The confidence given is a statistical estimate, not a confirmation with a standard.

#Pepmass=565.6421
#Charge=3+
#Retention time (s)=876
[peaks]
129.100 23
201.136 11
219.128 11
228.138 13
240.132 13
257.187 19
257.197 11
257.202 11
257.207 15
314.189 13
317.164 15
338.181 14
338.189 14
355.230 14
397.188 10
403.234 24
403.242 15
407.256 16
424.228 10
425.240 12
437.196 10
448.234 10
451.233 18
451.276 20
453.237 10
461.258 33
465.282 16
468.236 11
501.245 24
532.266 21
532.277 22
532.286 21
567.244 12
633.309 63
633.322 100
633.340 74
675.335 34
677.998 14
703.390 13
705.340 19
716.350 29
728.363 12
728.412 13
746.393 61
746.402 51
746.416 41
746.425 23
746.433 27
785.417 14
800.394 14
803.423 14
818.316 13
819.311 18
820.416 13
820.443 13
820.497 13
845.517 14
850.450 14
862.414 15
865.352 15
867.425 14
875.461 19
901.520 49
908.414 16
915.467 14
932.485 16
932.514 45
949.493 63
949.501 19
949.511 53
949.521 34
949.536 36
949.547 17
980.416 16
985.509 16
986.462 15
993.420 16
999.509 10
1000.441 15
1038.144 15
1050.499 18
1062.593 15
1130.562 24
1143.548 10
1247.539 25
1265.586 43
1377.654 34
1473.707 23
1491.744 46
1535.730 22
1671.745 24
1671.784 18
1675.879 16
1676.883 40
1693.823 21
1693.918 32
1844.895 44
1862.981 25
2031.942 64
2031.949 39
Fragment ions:
m/z 403.234: y4
m/z 532.277: y5
m/z 633.322: y6
m/z 317.164: y6++
m/z 746.402: y7
m/z 875.461: y8
m/z 338.181: b3
m/z 451.276: b4
m/z 949.511: b8
m/z 1062.593: b9
m/z 1491.744: b13
m/z 746.393: b13++
m/z 728.412: y7-H2O
m/z 985.509: y9-H2O
m/z 986.462: y9-NH3
m/z 338.189: b6-NH3++
m/z 803.423: b7-NH3
m/z 932.485: b8-NH3
m/z 355.230: int(LLQ)
m/z 465.282: int(THLL)
First choice: VTHLLQQELTEAQKG (99%)
Modified residues: none
Chemical formula: C73H123N21O25
Calculated monoisotopic mass: 1693.8999 Da
Precursor mass error: +2.7 ppm
Intensity explained: 24%
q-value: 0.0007
From protein: Bone marrow stromal antigen 2 (BST2, Q10589)
Location: 66-80
Organism: Homo sapiens
Observed mass: 1693.904 Da

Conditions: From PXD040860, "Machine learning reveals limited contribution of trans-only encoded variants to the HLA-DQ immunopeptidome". The origin of the sample is Homo sapiens. These peptides were analyzed without prior protease digestion. Instrument: TripleTOF 5600.